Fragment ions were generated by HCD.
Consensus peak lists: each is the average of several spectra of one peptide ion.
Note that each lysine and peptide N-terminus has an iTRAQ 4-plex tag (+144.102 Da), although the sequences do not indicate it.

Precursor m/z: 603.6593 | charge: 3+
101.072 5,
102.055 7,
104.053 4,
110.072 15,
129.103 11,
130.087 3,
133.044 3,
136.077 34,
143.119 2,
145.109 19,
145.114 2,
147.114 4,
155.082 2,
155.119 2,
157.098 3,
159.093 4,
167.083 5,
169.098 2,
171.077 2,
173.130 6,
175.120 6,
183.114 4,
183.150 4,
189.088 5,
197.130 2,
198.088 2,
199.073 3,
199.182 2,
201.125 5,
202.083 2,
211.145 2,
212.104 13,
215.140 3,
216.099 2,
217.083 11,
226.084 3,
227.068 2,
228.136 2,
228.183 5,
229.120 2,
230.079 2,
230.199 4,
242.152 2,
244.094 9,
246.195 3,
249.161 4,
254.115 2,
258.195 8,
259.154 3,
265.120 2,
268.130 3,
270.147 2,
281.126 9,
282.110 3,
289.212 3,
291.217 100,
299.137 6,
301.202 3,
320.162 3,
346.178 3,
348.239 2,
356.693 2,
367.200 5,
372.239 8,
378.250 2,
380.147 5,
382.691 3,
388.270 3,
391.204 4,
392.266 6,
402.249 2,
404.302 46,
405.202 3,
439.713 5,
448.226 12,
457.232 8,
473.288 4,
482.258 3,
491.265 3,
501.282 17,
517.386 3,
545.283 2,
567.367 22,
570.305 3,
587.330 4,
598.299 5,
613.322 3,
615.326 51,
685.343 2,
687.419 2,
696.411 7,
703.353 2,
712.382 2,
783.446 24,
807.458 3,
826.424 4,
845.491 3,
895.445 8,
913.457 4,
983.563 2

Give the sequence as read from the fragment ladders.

Since the precursor at m/z 603.6593 has charge 3+, its neutral mass is 1807.956 Da.

The y series goes from the C-terminus, and its starting value is water plus a proton (19.018):
y1 291.217: +272.199 = K(+144.10)
y2 404.302: +113.085 = L/I
y3 567.367: +163.065 = Y
y4 696.411: +129.044 = E
y5 783.446: +87.035 = S
y7 983.563: +200.117 = a gap, perhaps L/I + S, or T + V
Delta mass, final y ion to intact peptide (MH+): 825.40 = residues not identified by this step

Starting from a proton (1.007), the b series reads from the N-terminus:
b1 258.195: +257.188 = L/I with the terminal +144.10
b2 372.239: +114.044 = N
b3 501.282: +129.043 = E
b4 615.326: +114.044 = N
b5 712.382: +97.056 = P
b6 826.424: +114.042 = N
b7 913.457: +87.033 = S

Between the cleavages of b 913.457 and y 783.446, by the precursor mass: 113.07 = L/I

Assigned peptide LNENPNSISEYIK, theoretical mass 1807.956 Da. Telling L from I takes more than these masses.

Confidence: 99%
Fragment annotation: 291.217: y(1), 615.326: b(4), 404.302: y(2), 136.077: immonium Y, 783.446: y(5), 567.367: y(3), 145.109: intact tag, 501.282: b(3), 212.104: NP internal, 217.083: SE internal, 281.126: PNS-18 internal, 244.094: NE internal, 372.239: b(2), 895.445: b(7)-18, 258.195: b(1), 102.055: immonium E, 696.411: y(4), 173.130: SI-28 internal, 299.137: PNS internal, 189.088: SE-28 internal, 598.299: b(4)-17, 201.125: SI internal, 380.147: SEY internal, 230.199: a(1), 587.330: a(4), 826.424: b(6), 913.457: b(7), 183.114: SI-18 internal, 473.288: a(3), 199.073: SE-18 internal, 226.084: NE-18 internal, 216.099: NE-28 internal, 202.083: NS internal, 983.563: y(7), 712.382: b(5)